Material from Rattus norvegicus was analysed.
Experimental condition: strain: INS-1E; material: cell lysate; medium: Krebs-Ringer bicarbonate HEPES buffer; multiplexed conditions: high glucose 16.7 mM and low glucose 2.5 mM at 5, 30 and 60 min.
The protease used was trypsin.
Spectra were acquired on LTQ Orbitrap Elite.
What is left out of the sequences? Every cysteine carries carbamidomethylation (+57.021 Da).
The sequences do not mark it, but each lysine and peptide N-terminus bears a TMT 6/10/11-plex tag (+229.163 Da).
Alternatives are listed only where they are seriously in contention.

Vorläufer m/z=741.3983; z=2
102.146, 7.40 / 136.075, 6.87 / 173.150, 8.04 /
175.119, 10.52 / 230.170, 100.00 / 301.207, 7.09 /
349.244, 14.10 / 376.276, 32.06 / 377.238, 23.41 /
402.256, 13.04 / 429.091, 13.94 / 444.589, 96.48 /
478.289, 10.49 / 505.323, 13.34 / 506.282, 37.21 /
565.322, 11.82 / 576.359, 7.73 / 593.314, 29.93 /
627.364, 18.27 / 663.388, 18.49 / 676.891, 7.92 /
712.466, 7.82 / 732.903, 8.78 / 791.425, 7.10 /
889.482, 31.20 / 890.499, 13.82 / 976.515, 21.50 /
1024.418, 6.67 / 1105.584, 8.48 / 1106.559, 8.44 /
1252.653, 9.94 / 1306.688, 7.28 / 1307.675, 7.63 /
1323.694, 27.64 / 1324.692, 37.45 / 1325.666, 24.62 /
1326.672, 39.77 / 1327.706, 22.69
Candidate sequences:
1. FESPESAEK - high
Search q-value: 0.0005
Order not fixed by the main ion series: P4-E5
Annotated peaks: tag ion 230.17, b2 506.28, y1 376.28, y6 889.48, b3 593.31, b1 377.24, y7 976.52, y4 663.39, a1 349.24, y2 505.32, a3 565.32, a2 478.29, y3 576.36